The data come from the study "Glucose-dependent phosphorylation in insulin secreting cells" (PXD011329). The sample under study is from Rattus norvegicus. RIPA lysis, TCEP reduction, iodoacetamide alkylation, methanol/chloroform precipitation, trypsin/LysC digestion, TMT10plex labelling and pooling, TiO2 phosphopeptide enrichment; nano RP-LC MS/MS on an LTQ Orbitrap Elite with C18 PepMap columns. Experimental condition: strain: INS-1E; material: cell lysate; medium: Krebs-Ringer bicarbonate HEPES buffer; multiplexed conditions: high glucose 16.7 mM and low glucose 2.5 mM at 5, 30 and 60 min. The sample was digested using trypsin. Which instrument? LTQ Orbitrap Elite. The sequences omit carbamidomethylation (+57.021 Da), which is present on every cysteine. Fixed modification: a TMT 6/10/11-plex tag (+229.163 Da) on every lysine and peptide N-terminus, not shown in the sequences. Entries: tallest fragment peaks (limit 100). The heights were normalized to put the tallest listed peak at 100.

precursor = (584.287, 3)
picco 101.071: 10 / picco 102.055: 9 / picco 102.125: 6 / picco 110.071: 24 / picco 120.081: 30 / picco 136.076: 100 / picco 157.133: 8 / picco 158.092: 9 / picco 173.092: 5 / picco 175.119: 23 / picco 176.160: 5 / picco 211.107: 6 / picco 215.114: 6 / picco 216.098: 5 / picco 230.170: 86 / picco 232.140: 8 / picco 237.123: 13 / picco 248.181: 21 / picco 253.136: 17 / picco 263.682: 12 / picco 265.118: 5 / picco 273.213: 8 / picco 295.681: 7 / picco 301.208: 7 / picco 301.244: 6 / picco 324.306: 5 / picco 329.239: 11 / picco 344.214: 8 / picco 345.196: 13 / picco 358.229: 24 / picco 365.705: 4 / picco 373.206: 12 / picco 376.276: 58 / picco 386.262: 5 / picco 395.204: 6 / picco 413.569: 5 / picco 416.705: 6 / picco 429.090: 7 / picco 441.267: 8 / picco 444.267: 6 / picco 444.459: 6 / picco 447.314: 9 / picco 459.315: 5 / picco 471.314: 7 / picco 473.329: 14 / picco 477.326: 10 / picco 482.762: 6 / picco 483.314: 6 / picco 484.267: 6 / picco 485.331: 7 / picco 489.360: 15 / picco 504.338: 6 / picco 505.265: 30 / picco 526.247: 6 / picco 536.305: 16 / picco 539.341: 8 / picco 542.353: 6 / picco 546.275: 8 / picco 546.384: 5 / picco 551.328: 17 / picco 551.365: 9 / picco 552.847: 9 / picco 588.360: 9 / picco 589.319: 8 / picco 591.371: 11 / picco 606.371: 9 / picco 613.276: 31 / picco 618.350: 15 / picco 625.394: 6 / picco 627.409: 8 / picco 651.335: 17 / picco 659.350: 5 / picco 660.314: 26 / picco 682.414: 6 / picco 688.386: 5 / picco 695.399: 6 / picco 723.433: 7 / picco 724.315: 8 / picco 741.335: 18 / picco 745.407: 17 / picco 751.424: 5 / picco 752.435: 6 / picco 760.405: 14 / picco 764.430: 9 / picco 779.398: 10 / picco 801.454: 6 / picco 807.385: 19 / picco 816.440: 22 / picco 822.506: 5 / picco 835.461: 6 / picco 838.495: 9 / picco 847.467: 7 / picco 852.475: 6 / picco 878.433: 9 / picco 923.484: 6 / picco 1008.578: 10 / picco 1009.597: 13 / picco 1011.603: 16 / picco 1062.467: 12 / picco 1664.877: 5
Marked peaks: y1 +R at 175.12, y2 +G at 232.14, y3 +Y at 395.20, y4 +M at 526.25, y5 +S at 613.28, y6 +Q at 741.34, y9 +GTY at 1062.47, b1 +Q at 358.23, b2 +M(+15.99) at 505.27, b3 +I at 618.35, y1-NH3 at 158.09, y2-NH3 at 215.11, y6-NH3 at 724.32, b2-CH4SO at 441.27, b5-CH4SO at 682.41, imm(Q) at 101.07, imm(Y) at 136.08, cleaved tag at 230.17
Suggested sequence: QM(+15.99)IAGTYQSMYGR 0.99
Mods: oxidation on M2
Elemental formula: C72[13C]4H120N19[15N]O23S2
Theoretical neutral mass: 1749.8381 Da
Cleavages seen: 10 of 12
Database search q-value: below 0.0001
Observed mass: 1749.839 Da